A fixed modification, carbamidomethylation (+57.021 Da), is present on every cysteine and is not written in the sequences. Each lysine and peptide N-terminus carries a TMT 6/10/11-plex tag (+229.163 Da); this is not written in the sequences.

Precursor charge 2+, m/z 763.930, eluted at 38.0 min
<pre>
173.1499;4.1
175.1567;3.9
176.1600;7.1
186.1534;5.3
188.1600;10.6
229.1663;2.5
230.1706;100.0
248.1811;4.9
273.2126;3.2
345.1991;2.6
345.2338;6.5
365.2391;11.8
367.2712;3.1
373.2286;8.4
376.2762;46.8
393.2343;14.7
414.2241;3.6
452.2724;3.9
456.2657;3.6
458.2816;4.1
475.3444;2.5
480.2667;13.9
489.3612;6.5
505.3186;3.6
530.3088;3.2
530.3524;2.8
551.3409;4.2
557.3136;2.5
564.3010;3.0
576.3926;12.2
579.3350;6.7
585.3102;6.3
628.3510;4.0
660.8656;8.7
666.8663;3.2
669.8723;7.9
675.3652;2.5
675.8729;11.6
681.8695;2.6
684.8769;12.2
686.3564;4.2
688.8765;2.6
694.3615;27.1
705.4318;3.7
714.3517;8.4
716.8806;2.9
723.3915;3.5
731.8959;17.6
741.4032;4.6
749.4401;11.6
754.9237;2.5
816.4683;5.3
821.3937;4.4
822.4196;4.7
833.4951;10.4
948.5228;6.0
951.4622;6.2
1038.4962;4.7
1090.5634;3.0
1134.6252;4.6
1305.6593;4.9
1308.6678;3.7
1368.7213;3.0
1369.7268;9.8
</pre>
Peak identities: 376.2762 -> y1+ +K, 489.3612 -> y2+ +L, 576.3926 -> y3+ +S, 705.4318 -> y4+ +E, 833.4951 -> y5+ +Q, 948.5228 -> y6+ +D, 1134.6252 -> y8+ +SV, 393.2343 -> b1+ +Y, 480.2667 -> b2+ +S, 579.3350 -> b3+ +V, 694.3615 -> b4+ +D, 822.4196 -> b5+ +Q, 951.4622 -> b6+ +E, 1038.4962 -> b7+ +S, 816.4683 -> y5-NH3+, 365.2391 -> a1+, 452.2724 -> a2+, 551.3409 -> a3+, 754.9237 -> precursor-H2O++, 230.1706 -> tag ion
Call: YSVDQESLK (99%)
Theoretical neutral mass: 1525.8394 Da
Share of listed intensity explained: 56%
Source protein: Neurolysin, mitochondrial (Nln, Q91YP2)
Position in protein: 373-381
Protein's organism: Mus musculus

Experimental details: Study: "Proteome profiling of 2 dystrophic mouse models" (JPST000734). The sample analysed here came from Mus musculus. Sample conditions: strain: C57BL/6 background; material: tibialis anterior muscle; health: mixed: healthy and Duchenne muscular dystrophy models; time: 16 weeks of age; multiplexed genotypes: wild type, mdx, mdx52 (3 mice each); fraction: IEF fraction 41. Digestion of the proteins employed trypsin. Note that the data were acquired on Q Exactive with HCD fragmentation.